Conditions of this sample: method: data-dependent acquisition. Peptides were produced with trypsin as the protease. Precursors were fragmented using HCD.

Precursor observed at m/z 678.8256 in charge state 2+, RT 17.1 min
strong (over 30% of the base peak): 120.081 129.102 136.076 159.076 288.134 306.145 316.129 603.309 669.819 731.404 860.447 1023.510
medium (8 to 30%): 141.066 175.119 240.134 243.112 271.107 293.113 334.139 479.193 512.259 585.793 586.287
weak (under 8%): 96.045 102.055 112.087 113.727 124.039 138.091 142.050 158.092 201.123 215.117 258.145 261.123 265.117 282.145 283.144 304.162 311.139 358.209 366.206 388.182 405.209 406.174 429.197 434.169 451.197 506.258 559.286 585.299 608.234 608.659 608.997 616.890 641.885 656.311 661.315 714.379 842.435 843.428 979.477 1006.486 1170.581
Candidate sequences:
* (+57.02)-EFYEKPTTER (favoured, 65%)
* E(+57.02)FYEKPTTER (outside chance, 25%)
Measured neutral mass: 1355.637 Da
Explained peaks, taking the likeliest candidate:
175.119 y1
304.162 y2
405.209 y3
506.258 y4
603.309 y5
731.404 y6
366.206 y6 2+
860.447 y7
1023.510 y8
512.259 y8 2+
1170.581 y9
585.793 y9 2+
334.139 b2
158.092 y1-NH3
388.182 y3-NH3
585.299 y5-H2O
586.287 y5-NH3
714.379 y6-NH3
842.435 y7-H2O
843.428 y7-NH3
1006.486 y8-NH3
316.129 b2-H2O
479.193 b3-H2O
608.234 b4-H2O
159.076 a1
306.145 a2
669.819 p-H2O 2+
240.134 EK-H2O internal
258.145 EK internal
265.117 YE-CO internal
283.144 FY-CO internal
293.113 YE internal
311.139 FY internal
429.197 PTTE internal
102.055 immonium E
112.087 immonium R-NH3
120.081 immonium F
136.076 immonium Y